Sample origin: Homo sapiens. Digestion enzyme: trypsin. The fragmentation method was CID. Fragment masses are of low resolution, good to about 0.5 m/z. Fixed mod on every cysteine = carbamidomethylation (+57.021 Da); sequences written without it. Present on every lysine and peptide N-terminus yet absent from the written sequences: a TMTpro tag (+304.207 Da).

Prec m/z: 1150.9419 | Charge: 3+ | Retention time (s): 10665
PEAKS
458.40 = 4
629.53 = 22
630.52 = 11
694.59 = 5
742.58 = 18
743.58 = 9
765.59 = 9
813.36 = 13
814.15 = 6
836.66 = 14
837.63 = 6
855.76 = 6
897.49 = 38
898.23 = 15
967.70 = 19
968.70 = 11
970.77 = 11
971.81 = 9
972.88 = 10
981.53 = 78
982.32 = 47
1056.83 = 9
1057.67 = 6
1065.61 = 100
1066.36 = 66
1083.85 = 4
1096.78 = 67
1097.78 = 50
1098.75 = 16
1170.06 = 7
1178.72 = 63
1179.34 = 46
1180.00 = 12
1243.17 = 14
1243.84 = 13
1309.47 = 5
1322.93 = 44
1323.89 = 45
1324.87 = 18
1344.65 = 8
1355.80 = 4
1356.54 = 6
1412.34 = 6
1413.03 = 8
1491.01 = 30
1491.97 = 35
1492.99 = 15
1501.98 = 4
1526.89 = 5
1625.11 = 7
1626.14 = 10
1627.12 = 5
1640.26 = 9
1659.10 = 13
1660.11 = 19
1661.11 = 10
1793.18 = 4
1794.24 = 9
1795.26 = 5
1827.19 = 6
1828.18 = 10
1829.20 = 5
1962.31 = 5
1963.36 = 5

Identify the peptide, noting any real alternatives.
EFLAAMEPEPAPAPAPEEWLDILGNGLLR
ID confidence: 0.99
Could also be: nothing close

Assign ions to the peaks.
458.40: y4, 629.53: y6, 742.58: y7, 855.76: y8, 970.77: y9, 1083.85: y10, 1625.11: y14, 813.36: y14++, 1793.18: y16, 981.53: y18++, 694.59: b3, 765.59: b4, 836.66: b5, 967.70: b6, 1096.78: b7, 1322.93: b9, 1491.01: b11, 1659.10: b13, 1827.19: b15, 630.52: y6 13C, 743.58: y7 13C, 968.70: b6 13C, 1097.78: b7 13C, 1323.89: b9 13C

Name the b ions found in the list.
b3, b4, b5, b6, b7, b9, b11, b13 and b15.

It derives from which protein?
Peptidyl-prolyl cis-trans isomerase FKBP8 (FKBP8, Q14318), residues 75 to 103.